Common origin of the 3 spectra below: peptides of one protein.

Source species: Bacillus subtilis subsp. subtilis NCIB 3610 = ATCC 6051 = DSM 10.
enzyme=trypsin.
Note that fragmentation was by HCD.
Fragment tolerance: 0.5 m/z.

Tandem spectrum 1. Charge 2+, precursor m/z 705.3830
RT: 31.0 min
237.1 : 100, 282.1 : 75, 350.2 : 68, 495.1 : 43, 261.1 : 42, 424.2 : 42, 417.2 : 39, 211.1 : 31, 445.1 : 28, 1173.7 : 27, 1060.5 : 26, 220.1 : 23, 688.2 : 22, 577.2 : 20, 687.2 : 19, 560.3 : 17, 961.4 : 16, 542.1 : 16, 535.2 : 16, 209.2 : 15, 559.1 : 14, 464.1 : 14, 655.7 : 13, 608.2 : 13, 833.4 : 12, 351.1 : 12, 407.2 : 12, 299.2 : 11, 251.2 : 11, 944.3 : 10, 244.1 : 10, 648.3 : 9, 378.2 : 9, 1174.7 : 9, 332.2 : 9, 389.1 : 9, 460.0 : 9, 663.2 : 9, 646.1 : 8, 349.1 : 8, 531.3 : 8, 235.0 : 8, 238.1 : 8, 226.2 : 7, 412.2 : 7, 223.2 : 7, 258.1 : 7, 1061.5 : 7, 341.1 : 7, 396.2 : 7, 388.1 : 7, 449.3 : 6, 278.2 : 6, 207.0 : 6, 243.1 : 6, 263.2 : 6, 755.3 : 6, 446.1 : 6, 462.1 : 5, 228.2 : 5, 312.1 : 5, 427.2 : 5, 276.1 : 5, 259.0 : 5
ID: VHLVQAVQAGMEK
Confidence: very strong
Other possibilities: nothing close
Peak labels: 209.2 = a_2; 237.1 = b_2; 258.1 = y_2-18; 276.1 = y_2; 332.2 = b_3-18 or y_6(2+); 350.2 = b_3; 351.1 = b_3+i; 389.1 = y_3-18; 407.2 = y_3; 417.2 = y_8(2+); 449.3 = b_4; 464.1 = y_4; 535.2 = y_5; 560.3 = b_5-17; 577.2 = b_5; 648.3 = b_6; 655.7 = y_12(2+); 663.2 = y_6; 833.4 = y_8; 944.3 = y_9-17; 961.4 = y_9; 1060.5 = y_10; 1061.5 = y_10+i; 1173.7 = y_11; 1174.7 = y_11+i

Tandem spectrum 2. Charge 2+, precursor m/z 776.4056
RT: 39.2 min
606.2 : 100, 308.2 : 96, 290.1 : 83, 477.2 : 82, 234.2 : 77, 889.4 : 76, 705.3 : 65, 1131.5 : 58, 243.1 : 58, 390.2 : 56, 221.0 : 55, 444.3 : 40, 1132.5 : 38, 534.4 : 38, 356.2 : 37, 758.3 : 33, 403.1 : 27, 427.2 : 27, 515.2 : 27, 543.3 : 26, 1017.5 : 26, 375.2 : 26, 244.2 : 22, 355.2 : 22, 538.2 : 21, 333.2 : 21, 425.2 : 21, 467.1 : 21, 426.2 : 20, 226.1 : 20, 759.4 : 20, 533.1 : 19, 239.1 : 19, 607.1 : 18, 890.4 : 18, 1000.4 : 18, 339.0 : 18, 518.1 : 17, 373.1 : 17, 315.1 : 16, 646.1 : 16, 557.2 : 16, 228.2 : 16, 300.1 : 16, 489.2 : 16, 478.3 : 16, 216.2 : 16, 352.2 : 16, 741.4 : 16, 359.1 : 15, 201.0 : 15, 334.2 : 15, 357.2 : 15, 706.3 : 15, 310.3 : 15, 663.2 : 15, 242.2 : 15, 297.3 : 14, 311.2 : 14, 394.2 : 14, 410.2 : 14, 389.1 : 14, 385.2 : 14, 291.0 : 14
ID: GYSINQLAVESGVSK
Confidence: very strong
Other possibilities: nothing close
Peak labels: 221.0 = b_2; 234.2 = y_2; 290.1 = b_3-18; 308.2 = b_3; 333.2 = y_3; 373.1 = y_4-17; 390.2 = y_4; 403.1 = b_4-18; 477.2 = y_5; 478.3 = y_5+i; 518.1 = b_5-17; 606.2 = y_6; 607.1 = y_6+i; 663.2 = b_6; 705.3 = y_7; 706.3 = y_7+i; 758.3 = b_7-18; 889.4 = y_9; 890.4 = y_9+i; 1017.5 = y_10; 1131.5 = y_11; 1132.5 = y_11+i

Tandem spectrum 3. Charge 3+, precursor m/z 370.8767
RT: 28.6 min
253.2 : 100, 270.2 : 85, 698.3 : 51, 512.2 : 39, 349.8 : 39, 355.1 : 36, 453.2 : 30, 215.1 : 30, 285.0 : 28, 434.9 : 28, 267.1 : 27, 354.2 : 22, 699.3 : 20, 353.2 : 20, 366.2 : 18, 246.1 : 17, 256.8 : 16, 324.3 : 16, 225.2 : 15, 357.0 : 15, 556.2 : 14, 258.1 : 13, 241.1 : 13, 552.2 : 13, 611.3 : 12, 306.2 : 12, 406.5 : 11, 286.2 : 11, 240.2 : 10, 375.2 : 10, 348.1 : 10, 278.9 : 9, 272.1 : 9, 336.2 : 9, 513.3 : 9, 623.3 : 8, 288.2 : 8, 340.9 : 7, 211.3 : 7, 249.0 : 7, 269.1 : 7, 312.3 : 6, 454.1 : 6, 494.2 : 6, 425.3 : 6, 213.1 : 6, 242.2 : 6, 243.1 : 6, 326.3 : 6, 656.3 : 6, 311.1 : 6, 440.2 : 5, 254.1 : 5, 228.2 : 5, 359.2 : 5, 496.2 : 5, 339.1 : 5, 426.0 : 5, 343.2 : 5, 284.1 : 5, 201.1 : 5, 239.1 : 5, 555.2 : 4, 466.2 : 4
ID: EIGLSVHEVK
Confidence: very strong
Other possibilities: nothing close
Peak labels: 215.1 = a_2; 246.1 = y_2; 256.8 = y_4(2+); 272.1 = a_3; 306.2 = y_5(2+); 349.8 = y_6(2+); 375.2 = y_3; 406.5 = y_7(2+); 434.9 = y_8(2+); 494.2 = y_4-18; 512.2 = y_4; 513.3 = y_4+i; 611.3 = y_5; 698.3 = y_6; 699.3 = y_6+i

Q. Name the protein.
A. HTH-type transcriptional regulator SlrR (slrR, P71049).

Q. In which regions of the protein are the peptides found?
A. GYSINQLAVESGVSK (14-28), VHLVQAVQAGMEK (81-93), EIGLSVHEVK (135-144).

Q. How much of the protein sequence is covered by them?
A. They cover 25% of the protein, 38 of its 152 residues.